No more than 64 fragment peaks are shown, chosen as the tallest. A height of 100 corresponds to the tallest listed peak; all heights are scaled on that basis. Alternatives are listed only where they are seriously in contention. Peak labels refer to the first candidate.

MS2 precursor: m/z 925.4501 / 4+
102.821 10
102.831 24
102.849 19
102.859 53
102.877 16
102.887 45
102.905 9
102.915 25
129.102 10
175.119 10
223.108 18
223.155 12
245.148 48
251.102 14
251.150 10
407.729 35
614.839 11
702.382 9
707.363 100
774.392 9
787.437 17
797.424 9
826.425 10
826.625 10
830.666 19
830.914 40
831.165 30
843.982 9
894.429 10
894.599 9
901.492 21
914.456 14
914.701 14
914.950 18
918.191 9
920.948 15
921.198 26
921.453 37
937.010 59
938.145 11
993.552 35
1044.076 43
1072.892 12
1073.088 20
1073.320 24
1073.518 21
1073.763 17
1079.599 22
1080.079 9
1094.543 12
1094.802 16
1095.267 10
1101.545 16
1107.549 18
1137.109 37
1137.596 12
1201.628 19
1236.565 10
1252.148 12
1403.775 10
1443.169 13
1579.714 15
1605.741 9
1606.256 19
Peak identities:
y1	175.119
a2	223.108
y4++	245.148
b2	251.102
y7++	407.729
y11++	614.839
y19+++	707.363
y7-NH3	797.424
y30++++	830.666
y30++++ isotope	830.914
y30++++ 2nd isotope	831.165
precursor-H2O++++	920.948
precursor-NH3++++	921.198
precursor-NH3++++ isotope	921.453
b26++	1443.169
b14	1579.714
b29++	1605.741
b29++ isotope	1606.256
Top hit: SYEPEAASLRWSSDGREGYSIETLAEPLDRGTR
Confidence in the match: 60%
Competing matches: none
Observed mass: 3697.771 Da

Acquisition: Sample from Akkermansia muciniphila ATCC BAA-835. Conditions of this sample: strain: MucT (ATCC BAA-835); material: cells; medium: basal medium; treatment: vehicle control; time: 12 h. Proteins were proteolysed with trypsin. Fragmentation: HCD; instrument: Orbitrap Exploris 480.